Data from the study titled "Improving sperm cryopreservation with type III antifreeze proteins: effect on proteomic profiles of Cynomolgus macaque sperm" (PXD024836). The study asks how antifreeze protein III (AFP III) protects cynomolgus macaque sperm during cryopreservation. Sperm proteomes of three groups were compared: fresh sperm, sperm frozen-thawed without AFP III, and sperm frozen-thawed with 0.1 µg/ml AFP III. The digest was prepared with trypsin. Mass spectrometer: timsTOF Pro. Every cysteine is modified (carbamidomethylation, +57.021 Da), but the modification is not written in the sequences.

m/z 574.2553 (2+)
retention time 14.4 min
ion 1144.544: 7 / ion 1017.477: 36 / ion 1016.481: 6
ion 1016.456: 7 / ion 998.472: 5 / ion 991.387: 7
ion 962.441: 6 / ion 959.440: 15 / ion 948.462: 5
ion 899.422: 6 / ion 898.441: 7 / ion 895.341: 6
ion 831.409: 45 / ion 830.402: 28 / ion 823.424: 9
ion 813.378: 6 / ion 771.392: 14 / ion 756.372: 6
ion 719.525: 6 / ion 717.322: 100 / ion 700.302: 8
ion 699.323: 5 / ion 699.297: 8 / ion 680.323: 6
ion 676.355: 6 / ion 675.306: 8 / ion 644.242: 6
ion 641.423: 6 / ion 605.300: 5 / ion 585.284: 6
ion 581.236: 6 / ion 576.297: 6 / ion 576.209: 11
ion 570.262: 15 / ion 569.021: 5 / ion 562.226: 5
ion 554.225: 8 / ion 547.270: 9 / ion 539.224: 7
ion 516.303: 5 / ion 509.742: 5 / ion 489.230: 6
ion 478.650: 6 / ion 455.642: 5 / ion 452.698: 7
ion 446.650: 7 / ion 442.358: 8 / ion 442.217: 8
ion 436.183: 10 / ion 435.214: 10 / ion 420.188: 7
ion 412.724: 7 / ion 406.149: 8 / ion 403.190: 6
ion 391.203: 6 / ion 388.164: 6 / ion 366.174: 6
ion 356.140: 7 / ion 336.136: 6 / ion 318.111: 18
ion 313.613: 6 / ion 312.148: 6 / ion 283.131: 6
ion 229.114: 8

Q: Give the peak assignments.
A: {"y4": 570.262, "y5": 717.322, "y6": 830.402, "y7": 959.440, "y8": 1016.481, "b3": 318.111, "y5-H2O": 699.323, "y5-NH3": 700.302, "y6-NH3": 813.378, "y8-H2O": 998.472}

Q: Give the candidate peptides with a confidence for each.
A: MGEIFEEHR
Confidence in the match: very strong

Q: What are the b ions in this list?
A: b3.

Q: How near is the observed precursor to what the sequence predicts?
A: We calculate m/z 574.2637, so the error is -14.6 ppm.